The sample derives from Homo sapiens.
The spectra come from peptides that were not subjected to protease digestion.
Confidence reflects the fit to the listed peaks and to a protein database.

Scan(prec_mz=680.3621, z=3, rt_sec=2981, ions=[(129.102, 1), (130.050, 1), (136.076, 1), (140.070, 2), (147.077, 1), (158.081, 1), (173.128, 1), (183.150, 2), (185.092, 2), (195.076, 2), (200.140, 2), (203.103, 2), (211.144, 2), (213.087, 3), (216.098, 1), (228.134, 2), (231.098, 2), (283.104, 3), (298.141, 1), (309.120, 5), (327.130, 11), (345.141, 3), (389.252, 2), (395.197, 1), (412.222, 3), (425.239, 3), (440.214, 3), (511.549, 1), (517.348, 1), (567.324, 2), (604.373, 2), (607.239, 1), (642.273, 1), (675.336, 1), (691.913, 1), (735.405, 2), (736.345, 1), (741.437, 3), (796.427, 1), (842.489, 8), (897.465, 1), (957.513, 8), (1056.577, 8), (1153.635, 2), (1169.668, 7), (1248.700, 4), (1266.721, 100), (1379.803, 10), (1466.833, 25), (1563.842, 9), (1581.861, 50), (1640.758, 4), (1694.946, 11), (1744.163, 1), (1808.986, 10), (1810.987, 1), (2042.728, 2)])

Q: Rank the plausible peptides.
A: ETNLDSLPLVDTHSKRTL
Estimated probability: 0.99

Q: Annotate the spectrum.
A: 183.150 -> int. LP-CO; 200.140 -> int. NL-CO; 203.103 -> a2; 211.144 -> int. LP; 213.087 -> b2-H2O; 216.098 -> int. TN; 228.134 -> int. NL; 231.098 -> b2; 327.130 -> b3-H2O; 345.141 -> b3; 389.252 -> y3; 425.239 -> int. PLVD; 440.214 -> b4-H2O; 517.348 -> y4; 604.373 -> y5; 642.273 -> b6-H2O; 741.437 -> y6; 842.489 -> y7; 957.513 -> y8; 1056.577 -> y9; 1169.668 -> y10; 1248.700 -> y11-H2O; 1266.721 -> y11; 1379.803 -> y12; 1466.833 -> y13; 1563.842 -> y14-H2O; 1581.861 -> y14; 1694.946 -> y15; 1808.986 -> y16

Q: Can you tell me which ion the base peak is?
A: The signal at m/z 1266.721 is annotated y11: the last 11 residues (PLVDTHSKRTL), charge 1+.

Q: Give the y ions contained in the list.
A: y3, y4, y5, y6, y7, y8, y9, y10, y11, y12, y13, y14, y15 and y16.

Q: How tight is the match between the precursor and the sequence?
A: The calculated m/z comes out at 680.3638, for an error of -2.5 ppm.